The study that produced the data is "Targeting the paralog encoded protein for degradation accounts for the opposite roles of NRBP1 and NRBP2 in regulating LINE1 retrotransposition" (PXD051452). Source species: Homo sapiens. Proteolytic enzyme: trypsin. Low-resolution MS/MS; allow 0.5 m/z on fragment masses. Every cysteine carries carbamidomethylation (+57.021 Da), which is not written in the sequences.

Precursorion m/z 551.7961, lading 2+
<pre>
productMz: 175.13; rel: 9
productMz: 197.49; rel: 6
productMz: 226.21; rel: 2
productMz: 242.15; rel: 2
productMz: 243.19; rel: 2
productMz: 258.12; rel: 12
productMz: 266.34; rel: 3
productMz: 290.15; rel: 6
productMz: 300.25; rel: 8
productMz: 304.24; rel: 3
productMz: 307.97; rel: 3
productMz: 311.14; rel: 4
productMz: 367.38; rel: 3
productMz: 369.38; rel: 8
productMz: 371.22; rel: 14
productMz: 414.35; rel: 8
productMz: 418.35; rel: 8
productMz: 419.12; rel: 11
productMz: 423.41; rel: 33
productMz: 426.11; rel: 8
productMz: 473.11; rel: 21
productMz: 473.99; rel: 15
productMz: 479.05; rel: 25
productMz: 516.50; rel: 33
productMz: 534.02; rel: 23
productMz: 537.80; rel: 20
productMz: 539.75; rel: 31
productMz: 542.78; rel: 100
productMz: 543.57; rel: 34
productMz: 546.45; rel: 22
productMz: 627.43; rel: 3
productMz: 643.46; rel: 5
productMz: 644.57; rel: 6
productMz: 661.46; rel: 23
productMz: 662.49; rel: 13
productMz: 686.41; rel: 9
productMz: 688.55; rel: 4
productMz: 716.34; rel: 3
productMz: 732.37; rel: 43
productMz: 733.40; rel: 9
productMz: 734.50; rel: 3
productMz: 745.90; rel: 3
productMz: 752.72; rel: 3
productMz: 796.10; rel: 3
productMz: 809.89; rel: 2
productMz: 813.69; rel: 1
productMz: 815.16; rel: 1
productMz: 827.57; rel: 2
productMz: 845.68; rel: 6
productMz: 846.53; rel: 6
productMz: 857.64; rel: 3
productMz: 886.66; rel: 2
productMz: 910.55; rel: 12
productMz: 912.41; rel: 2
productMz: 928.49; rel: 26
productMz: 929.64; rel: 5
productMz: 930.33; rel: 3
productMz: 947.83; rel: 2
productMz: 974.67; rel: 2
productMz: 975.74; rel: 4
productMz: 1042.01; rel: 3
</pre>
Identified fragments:
175.13  y1
258.12  b3
290.15  y2
371.22  b4
414.35  y7-H2O(2+) or a5
418.35  y3
423.41  y7(2+)
516.50  y9(2+)
542.78  parent-H2O(2+)
546.45  y4
643.46  y5-H2O
661.46  y5
732.37  y6
733.40  y6 M+1
827.57  y7-H2O
910.55  b9-H2O
928.49  b9
929.64  b9 M+1
Peptide: AGELADKKDR (prob. 0.99)
Calculated monoisotopic mass: 1101.5778 Da
Precursor error: -0.2 ppm
Matched intensity: 54%
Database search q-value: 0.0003
Protein match: Probable ATP-dependent RNA helicase DDX23 (DDX23, Q9BUQ8)
Location: 2-11
Organism: Homo sapiens
Neutral mass: 1101.578 Da
Order not fixed by the main ion series: G2-E3